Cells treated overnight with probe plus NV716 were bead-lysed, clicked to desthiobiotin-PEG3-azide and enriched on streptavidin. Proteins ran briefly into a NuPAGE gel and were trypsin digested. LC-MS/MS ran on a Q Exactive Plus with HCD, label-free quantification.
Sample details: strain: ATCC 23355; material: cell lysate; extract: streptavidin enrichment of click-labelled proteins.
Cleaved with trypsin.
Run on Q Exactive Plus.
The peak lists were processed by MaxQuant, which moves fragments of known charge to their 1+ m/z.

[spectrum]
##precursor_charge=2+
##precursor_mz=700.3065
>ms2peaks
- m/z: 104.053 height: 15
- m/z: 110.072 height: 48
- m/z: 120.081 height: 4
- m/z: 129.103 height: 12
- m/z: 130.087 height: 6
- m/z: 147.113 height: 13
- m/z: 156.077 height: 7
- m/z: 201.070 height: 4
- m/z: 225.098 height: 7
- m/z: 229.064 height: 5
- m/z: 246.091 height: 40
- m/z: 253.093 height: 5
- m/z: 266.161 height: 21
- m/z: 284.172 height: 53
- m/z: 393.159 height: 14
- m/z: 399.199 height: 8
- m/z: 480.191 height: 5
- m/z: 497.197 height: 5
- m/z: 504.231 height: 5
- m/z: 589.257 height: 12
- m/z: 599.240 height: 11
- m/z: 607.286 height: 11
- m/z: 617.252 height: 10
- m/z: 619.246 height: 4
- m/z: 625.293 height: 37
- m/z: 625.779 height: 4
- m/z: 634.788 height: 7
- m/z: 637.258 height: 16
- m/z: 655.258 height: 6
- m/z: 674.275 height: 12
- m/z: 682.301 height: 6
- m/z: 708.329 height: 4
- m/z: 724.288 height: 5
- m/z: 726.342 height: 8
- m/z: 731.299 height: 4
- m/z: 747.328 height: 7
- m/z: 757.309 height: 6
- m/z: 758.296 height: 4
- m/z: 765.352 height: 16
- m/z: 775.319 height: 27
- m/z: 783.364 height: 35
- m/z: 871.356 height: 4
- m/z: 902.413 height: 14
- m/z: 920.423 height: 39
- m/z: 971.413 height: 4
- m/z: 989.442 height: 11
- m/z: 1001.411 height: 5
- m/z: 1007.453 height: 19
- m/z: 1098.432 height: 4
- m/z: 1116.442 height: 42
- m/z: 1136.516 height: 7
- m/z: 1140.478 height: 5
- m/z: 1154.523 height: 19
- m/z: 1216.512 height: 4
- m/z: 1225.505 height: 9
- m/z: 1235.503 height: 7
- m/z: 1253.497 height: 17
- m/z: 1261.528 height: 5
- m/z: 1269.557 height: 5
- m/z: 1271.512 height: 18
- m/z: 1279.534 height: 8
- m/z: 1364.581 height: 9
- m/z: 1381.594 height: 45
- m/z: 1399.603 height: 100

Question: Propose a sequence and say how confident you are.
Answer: MNFSHGTPEDHK - 99%

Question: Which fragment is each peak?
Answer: imm. M = 104.053, imm. H = 110.072, imm. F = 120.081, y1-H2O = 129.103, y1-NH3 = 130.087, y1 = 147.113, internal-SH = 225.098, b2-NH3 = 229.064, b2 = 246.091, internal-DH = 253.093, y2-H2O = 266.161, y2 = 284.172, b3 = 393.159, y3 = 399.199, b4 = 480.191, y9++ = 504.231, a5 = 589.257, b5-H2O = 599.240, y5-H2O = 607.286, b5 = 617.252, y5 = 625.293, y11-H2O++ = 625.779, y11++ = 634.788, b6 = 674.275, y6-H2O = 708.329, y6 = 726.342, a7 = 747.328, b7-H2O = 757.309, b7-NH3 = 758.296, y7-H2O = 765.352, b7 = 775.319, y7 = 783.364, y8-H2O = 902.413, y8 = 920.423, y9-H2O = 989.442, b9 = 1001.411, y9 = 1007.453, b10-H2O = 1098.432, b10 = 1116.442, y10-H2O = 1136.516, y10 = 1154.523, a11 = 1225.505, b11 = 1253.497, precursor = 1399.603